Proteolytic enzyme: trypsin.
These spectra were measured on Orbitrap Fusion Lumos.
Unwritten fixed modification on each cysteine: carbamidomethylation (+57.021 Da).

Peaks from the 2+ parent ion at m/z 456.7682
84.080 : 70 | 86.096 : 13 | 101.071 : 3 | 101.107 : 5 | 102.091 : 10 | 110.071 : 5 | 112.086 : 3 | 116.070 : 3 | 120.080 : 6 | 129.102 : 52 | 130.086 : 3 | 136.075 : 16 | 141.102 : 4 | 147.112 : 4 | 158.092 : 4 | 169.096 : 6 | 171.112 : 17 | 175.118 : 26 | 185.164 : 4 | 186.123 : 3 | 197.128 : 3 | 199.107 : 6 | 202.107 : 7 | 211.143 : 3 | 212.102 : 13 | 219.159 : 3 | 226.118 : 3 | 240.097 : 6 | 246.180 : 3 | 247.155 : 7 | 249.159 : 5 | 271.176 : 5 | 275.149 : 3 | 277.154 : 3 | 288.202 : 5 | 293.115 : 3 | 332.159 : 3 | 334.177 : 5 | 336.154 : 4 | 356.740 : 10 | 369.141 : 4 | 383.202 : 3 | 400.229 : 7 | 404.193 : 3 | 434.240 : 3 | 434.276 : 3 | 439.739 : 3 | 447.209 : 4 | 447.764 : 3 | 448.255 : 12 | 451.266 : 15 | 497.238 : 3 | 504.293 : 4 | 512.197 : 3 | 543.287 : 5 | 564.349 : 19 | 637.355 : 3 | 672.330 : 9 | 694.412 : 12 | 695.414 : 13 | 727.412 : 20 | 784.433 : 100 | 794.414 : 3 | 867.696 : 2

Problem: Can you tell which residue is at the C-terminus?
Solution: R, that is, arginine.

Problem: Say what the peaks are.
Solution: 175.12 (y1 +R), 288.20 (y2 +I), 451.27 (y3 +Y), 564.35 (y4 +L), 727.41 (y5 +Y), 784.43 (y6 +G), 186.12 (b2 +KG), 158.09 (y1-NH3), 271.18 (y2-NH3), 434.24 (y3-NH3), 169.10 (b2-NH3), 332.16 (b3-NH3), 101.11 (a1), 447.76 (p-H2O^2), 448.26 (p-NH3^2), 249.16 (internal YL-CO), 277.15 (internal YL), 334.18 (internal GYL), 497.24 (internal GYLY), 84.08 (imm K-NH3), 86.10 (imm L/I), 112.09 (imm R-NH3), 136.08 (imm Y)

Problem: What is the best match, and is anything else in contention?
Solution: KGYLYIR
How sure: almost certain
Lower-ranked matches: none

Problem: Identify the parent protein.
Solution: UvrABC system protein A (CUB97_08895, A0A2M8MAU9), residues 173 to 179 (not unique: other genes encoding it, 13).

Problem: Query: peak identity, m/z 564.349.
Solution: m/z 564.349, ion y4, the last 4 residues (LYIR), charge 1+.

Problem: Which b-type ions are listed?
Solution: b2.

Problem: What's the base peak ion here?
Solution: That peak, m/z 784.433, is y6: the last 6 residues (GYLYIR), charge 1+.